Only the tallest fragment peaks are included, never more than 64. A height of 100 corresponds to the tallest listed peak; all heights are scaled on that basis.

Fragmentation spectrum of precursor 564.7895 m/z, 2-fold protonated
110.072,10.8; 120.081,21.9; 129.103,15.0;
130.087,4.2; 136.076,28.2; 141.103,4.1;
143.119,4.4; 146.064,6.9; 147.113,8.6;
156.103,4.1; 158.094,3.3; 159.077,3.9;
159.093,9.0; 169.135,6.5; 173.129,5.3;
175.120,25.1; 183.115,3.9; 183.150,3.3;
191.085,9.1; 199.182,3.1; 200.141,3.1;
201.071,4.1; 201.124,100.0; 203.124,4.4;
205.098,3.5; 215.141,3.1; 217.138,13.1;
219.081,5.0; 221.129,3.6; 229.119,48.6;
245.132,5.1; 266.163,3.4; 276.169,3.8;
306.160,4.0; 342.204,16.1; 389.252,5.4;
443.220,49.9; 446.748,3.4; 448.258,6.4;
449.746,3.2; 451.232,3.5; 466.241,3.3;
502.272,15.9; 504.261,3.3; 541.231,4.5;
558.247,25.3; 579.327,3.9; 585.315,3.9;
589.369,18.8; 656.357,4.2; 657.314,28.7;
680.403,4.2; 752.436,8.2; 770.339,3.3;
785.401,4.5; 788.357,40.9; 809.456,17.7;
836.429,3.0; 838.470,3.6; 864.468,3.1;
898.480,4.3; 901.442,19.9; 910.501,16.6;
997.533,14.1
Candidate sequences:
#1 MSTGYSILTR [99%]
Calculated monoisotopic mass: 1127.5645 Da; Precursor mass error: -0.0 ppm; Measured neutral mass: 1127.564 Da; Residues the ladder does not order: S6-I7
Annotation:
imm(Y)	136.076
y1-NH3	158.094
y1	175.120
a2	191.085
b2-H2O	201.071
b2	219.081
y2	276.169
y3	389.252
y8-H2O(2+)	446.748
y5	589.369
y6	752.436
y7	809.456
y8	910.501
y9	997.533
Apparently also in the isolation window: DIIMVDHMR/2 at m/z 565.28, with b2 229.119, y2 306.160, b3 342.204, y3 443.220, y4 558.247, y5 657.314, y6 788.357, y7 901.442

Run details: The proteins underwent trypsin digestion. Fragmentation = HCD.